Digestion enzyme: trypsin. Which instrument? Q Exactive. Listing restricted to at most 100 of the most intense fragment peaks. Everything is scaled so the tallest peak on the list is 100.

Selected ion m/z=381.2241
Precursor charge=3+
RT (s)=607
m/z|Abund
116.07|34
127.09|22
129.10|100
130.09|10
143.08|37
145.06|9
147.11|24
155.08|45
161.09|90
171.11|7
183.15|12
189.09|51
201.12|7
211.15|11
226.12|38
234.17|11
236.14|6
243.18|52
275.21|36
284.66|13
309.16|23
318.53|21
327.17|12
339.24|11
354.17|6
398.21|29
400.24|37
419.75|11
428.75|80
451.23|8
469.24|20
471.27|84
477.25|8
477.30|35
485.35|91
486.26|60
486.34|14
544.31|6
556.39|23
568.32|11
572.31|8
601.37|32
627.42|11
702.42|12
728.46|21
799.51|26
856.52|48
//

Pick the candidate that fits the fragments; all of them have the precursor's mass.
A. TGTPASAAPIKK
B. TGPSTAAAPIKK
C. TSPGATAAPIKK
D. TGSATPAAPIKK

C: TSPGATAAPIKK.

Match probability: 99%
Assigned peaks: 129.10 -> y1-H2O; 130.09 -> y1-NH3; 147.11 -> y1; 161.09 -> a2; 189.09 -> b2; 226.12 -> int PGA; 243.18 -> y4^2+; 275.21 -> y2; 318.53 -> y10^3+; 327.17 -> int PGAT; 339.24 -> int PIK; 398.21 -> int PGATA; 469.24 -> int PGATAA; 477.30 -> y10^2+; 485.35 -> y4; 556.39 -> y5; 627.42 -> y6; 728.46 -> y7; 799.51 -> y8; 856.52 -> y9